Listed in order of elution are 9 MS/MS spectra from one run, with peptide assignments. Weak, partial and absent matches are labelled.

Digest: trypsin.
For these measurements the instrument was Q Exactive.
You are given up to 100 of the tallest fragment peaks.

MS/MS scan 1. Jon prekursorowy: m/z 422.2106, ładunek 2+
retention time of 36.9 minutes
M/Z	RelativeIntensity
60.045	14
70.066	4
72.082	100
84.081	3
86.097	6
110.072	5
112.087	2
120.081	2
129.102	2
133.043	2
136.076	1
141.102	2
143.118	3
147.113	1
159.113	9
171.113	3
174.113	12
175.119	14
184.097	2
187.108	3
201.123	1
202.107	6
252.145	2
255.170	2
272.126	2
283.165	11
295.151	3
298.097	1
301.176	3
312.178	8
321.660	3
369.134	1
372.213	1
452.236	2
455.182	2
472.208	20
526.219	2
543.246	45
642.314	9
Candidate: not identified

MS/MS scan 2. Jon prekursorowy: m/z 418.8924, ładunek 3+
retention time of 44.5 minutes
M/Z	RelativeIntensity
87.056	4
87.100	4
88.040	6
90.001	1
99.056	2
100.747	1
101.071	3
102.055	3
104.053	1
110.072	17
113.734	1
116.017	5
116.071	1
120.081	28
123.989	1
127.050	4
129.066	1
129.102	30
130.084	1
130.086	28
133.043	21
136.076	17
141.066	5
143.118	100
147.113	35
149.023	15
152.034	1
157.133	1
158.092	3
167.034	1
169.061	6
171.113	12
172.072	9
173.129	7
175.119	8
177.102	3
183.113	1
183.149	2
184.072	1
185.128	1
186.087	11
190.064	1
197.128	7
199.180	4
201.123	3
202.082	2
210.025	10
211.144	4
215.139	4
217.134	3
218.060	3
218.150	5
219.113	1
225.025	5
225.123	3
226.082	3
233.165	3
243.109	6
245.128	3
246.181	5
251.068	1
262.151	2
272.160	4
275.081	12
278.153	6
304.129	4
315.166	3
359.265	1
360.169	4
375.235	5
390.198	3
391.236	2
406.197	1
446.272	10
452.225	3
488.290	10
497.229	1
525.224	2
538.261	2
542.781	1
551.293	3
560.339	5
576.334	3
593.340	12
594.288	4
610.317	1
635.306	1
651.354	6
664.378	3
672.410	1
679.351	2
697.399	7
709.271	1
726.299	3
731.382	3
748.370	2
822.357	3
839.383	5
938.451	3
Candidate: GLC(cam)GGIHSNLVK (fairly confident)
Mods: carbamidomethylation on C3
Molecular formula: C53H91N17O16S
Calculated mass: 1253.6550 Da
Bond coverage: 6 of 11
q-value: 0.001
Interpreted peaks:
87.06  Imm-N
110.07  Imm-H
129.10  y1-H2O+
130.09  y1-NH3+
133.04  Imm-C(cam)
143.12  a2+
147.11  y1+
171.11  b2+
246.18  y2+
272.16  y5-NH3++
275.08  int. C(cam)GG
315.17  int. SNL
359.27  y3+
452.23  int. IHSN
542.78  y10++
560.34  y5+
697.40  y6+

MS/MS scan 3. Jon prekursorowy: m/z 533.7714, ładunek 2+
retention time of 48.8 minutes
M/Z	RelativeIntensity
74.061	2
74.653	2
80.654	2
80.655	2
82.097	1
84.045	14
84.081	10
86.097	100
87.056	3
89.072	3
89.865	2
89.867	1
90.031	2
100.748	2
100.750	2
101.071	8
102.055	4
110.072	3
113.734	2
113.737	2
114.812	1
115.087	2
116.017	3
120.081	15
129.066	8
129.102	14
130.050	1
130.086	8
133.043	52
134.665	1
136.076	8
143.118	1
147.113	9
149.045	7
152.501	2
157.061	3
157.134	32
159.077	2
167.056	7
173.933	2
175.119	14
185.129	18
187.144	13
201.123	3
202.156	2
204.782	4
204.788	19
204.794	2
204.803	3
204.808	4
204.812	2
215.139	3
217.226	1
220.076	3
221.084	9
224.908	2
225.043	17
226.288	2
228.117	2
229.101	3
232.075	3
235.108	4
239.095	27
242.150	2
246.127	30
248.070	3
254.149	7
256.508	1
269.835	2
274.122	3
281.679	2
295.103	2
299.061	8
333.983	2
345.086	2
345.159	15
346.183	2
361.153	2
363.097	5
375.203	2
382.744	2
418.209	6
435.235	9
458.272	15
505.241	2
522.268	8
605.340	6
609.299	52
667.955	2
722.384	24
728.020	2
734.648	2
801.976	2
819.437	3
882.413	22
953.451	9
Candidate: LAC(cam)LSSPYR (confident)
Mods: carbamidomethylation on C3
Molecular formula: C46H75N13O14S
Calculated mass: 1065.5277 Da
Bond coverage: 7 of 8
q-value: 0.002
Interpreted peaks:
86.10  Imm-L/I
133.04  Imm-C(cam)
136.08  Imm-Y
157.13  a2+
175.12  y1+
185.13  b2+
201.12  int. LS
232.08  int. AC(cam)
246.13  int. C(cam)L-CO
274.12  int. C(cam)L
345.16  b3+
361.15  int. C(cam)LS
418.21  y3-NH3+
435.24  y3+
505.24  y4-NH3+
522.27  y4+
609.30  y5+
722.38  y6+
882.41  y7+
953.45  y8+
Probably co-isolated: C(cam)SDVFPVSR (2+), giving b2+ 248.07, b3+ 363.10, y4+ 458.27, y5+ 605.34, y7+ 819.44

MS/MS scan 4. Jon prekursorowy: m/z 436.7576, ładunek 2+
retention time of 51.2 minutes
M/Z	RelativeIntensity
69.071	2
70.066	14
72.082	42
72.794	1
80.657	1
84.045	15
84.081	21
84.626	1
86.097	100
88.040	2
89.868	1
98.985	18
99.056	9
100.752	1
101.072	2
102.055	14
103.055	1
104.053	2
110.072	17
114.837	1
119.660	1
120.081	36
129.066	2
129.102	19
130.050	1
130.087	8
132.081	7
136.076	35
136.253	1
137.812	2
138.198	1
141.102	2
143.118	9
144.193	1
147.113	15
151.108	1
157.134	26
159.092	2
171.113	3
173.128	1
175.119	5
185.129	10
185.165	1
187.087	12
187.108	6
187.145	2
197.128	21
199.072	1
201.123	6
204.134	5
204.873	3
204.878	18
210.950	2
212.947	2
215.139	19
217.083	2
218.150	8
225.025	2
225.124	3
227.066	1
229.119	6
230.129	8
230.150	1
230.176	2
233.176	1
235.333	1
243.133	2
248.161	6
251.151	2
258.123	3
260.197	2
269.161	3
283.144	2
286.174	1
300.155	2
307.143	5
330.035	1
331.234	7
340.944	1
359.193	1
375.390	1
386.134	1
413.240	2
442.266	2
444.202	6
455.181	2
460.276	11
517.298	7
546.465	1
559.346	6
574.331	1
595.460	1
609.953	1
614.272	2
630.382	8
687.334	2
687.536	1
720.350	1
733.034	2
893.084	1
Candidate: ELAVELAK (fairly confident)
Mods: none
Molecular formula: C39H69N9O13
Calculated mass: 871.5015 Da
Bond coverage: 6 of 7
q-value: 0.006
Interpreted peaks:
72.08  Imm-V
84.05  Imm-E-H2O
84.08  Imm-K-NH3
86.10  Imm-L/I
102.06  a1+
129.10  y1-H2O+
130.09  y1-NH3+
147.11  y1+
201.12  y2-NH3+
215.14  a2+
218.15  y2+
225.12  b2-H2O+
243.13  b2+
286.17  a3+
300.16  int. AVE
331.23  y3+
413.24  b4+
442.27  y4-H2O+
460.28  y4+
559.35  y5+
630.38  y6+

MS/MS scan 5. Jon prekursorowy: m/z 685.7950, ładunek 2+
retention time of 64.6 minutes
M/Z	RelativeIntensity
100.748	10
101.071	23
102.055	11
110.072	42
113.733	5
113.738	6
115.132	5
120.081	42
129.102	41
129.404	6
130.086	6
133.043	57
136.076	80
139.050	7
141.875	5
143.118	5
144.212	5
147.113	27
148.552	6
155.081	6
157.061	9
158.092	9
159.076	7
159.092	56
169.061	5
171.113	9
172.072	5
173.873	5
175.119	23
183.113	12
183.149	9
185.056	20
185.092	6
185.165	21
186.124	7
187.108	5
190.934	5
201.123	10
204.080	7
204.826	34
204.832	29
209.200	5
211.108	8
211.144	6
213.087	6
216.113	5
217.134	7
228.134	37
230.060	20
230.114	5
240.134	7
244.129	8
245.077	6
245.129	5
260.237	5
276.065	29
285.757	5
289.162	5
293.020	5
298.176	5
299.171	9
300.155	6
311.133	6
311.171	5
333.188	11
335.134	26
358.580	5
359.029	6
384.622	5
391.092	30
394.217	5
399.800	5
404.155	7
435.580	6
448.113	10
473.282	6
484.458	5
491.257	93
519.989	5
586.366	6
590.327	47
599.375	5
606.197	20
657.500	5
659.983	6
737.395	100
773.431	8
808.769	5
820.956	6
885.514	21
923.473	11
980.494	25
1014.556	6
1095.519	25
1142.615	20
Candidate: no peptide assigned

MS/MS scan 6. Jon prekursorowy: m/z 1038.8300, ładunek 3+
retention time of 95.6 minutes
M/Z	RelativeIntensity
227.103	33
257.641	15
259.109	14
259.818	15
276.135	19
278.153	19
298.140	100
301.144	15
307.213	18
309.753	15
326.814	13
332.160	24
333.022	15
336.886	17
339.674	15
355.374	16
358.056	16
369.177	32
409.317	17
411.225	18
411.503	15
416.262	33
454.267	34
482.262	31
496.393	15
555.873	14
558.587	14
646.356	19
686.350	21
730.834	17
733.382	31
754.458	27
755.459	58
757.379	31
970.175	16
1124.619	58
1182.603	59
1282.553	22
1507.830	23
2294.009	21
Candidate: not identified
Several fragments fit a peptide of similar m/z: RMVQQNPQSLPLLLQQLGQANPQLLQR (3+), giving y3+ 416.26, y6+ 754.46, b6+ 757.38, y10+ 1124.62, b10+ 1182.60

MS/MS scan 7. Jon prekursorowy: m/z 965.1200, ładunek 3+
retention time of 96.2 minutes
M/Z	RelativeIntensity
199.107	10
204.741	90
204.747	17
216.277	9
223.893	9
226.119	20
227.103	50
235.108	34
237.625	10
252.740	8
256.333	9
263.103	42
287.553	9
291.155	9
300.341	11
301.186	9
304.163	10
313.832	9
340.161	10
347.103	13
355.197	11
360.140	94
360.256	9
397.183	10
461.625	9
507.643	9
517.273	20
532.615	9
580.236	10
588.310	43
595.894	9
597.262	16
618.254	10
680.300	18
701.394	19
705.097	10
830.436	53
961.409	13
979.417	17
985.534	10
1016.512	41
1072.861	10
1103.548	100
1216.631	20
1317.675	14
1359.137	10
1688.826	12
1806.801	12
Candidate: no reliable match

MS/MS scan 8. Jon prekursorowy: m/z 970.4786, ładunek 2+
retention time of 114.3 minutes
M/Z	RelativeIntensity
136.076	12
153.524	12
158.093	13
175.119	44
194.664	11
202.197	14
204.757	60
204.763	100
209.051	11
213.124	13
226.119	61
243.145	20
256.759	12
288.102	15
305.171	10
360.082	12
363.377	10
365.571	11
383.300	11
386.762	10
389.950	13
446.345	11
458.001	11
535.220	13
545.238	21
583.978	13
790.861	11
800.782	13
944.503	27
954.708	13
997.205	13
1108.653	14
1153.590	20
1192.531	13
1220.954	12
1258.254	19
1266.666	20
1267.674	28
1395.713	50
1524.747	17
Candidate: (ac)-MNKEELEEVFVLFDR (fairly confident)
Mods: acetylation on the N-terminus
Molecular formula: C87H134N20O28S
Calculated mass: 1938.9397 Da
Bond coverage: 6 of 14
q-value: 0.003
Interpreted peaks:
158.09  y1-NH3+
175.12  y1+
288.10  b2+
545.24  b4+
1153.59  y9+
1266.67  y10+
1267.67  y10+ 13C
1395.71  y11+
1524.75  y12+

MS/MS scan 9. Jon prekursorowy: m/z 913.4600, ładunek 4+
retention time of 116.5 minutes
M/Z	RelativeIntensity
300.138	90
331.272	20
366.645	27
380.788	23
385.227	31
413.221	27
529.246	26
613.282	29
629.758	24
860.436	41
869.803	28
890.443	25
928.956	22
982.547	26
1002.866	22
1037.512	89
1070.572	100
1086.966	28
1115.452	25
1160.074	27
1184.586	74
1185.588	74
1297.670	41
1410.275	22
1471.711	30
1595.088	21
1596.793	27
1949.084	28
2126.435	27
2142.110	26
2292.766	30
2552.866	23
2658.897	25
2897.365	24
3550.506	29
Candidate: unassigned